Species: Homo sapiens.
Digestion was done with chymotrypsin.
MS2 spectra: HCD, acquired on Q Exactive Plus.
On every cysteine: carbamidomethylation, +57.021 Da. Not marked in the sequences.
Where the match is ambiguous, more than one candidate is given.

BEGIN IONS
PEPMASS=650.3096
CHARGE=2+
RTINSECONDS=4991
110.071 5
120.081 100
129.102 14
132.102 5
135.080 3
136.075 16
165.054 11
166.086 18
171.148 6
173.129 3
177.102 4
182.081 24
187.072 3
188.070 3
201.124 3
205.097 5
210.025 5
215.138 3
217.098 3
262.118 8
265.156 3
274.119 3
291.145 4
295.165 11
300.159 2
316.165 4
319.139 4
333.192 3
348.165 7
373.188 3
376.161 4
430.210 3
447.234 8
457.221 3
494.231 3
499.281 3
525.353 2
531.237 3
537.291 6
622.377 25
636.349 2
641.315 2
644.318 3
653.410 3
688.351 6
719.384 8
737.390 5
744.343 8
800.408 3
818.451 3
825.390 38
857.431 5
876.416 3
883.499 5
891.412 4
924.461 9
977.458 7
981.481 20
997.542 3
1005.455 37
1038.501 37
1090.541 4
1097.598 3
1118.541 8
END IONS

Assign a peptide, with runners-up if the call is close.
GGFGGVGRMGELY - 99%

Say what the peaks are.
182.081  y1
295.165  y2
825.390  y7
924.461  y8
981.481  y9
1038.501  y10
262.118  b3
319.139  b4
376.161  b5
688.351  b8
876.416  b10
1005.455  b11
1118.541  b12
457.221  b6-H2O
494.231  b11-H2O++
291.145  a4
348.165  a5
977.458  a11
1090.541  a12
177.102  internal GF-CO
187.072  internal GE
205.097  internal GF
120.081  Imm-F
136.075  Imm-Y

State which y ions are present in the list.
y1, y2, y7, y8, y9 and y10.

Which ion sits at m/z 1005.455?
m/z 1005.455, ion b11, the first 11 residues (GGFGGVGRMGE), charge 1+.

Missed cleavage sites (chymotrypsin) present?
Yes: after F3 and L12 (2 in all).